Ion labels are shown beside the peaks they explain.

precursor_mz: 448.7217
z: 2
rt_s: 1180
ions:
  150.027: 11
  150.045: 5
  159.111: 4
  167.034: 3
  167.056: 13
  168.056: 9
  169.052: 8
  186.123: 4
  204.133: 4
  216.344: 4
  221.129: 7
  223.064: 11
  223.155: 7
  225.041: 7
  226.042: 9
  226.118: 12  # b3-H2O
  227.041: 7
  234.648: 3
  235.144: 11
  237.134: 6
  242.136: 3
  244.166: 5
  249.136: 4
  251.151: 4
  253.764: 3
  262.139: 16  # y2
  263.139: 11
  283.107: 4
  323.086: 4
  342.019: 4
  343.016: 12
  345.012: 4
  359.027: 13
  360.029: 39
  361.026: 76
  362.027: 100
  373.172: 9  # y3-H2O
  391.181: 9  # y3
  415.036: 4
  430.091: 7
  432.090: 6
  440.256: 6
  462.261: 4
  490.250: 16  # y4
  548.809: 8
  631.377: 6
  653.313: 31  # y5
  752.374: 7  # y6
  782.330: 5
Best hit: GSVYVEDK [99%]
Monoisotopic mass: 895.4287 Da
Error: +0.2 ppm
Explained intensity: 18%
Bond coverage: 5 of 7
Protein: Reverse gyrase 1 (rgy1, O67037)
Measured neutral mass: 895.429 Da
Residues the ladder does not order: G1-S2, D7-K8

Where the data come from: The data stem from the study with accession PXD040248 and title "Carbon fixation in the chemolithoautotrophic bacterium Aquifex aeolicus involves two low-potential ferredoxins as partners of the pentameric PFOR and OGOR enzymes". The sample was sourced from Aquifex aeolicus. Sample conditions: strain: VF5; material: cells; medium: SME mineral medium with H2/CO2 and thiosulfate; time: late exponential phase; extract: soluble fraction. The sample was digested using trypsin. Instrument used: Q Exactive. Fragmentation used: HCD.